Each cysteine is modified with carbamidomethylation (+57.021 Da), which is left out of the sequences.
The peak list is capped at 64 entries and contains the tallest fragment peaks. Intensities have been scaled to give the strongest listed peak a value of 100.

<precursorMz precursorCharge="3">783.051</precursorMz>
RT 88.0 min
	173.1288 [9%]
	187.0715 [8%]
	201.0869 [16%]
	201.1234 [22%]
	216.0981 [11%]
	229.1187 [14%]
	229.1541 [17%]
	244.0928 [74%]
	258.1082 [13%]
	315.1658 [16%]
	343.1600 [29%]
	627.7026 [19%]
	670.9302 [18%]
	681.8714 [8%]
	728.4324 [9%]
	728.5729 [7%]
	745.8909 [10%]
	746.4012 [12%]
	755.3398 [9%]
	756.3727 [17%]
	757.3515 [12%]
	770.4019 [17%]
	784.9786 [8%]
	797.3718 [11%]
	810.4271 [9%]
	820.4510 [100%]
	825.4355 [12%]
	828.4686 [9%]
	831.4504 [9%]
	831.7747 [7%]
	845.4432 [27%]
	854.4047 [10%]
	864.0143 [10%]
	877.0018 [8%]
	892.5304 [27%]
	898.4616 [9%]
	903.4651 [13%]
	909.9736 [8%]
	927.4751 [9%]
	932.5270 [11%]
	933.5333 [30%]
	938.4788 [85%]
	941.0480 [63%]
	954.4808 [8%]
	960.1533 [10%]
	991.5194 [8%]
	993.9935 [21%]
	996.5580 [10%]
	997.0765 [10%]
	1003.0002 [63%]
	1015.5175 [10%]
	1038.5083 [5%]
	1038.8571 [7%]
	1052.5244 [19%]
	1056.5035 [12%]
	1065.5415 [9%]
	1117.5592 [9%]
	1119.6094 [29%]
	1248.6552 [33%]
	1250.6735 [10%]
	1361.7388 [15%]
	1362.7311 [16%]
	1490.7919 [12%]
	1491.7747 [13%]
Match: [Carbamyl]-AEVEGEAQEIEWLPFRCIK - 99%
PTMs: carbamylation on the N-terminus; Chemical formula: C104H159N27O33S; Monoisotopic mass: 2346.1314 Da; Matched intensity: 57%; Measured neutral mass: 2346.131 Da; Order taken from the database: A1-E2, A7-Q8, P14-K19
Explained peaks: 820.45: y6; 938.48: y15^2+; 244.09: b2; 1003.00: y16^2+; 1248.66: y9; 933.53: y7; 1119.61: y8; 343.16: b3; 845.44: y13^2+; 201.12: internal EV-CO; 993.99: y16-H2O^2+; 1052.52: y17^2+; 201.09: internal EA; 315.17: a3; 1362.73: y10 isotope; 1361.74: y10; 229.12: internal EV; 258.11: internal QE; 1490.79: y11; 216.10: a2; 745.89: y11^2+; 909.97: y14^2+; 187.07: internal EG

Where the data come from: Species of origin: Homo sapiens. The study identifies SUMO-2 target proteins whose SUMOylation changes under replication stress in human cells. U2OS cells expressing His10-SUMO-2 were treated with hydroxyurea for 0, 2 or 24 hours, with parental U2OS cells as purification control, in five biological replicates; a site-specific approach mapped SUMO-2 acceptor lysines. Experimental condition: strain: U2OS; treatment: hydroxyurea; time: 24 h; extract: His10-SUMO-2 conjugate purification (denaturing). Proteolysis: trypsin. Peptides were fragmented with HCD.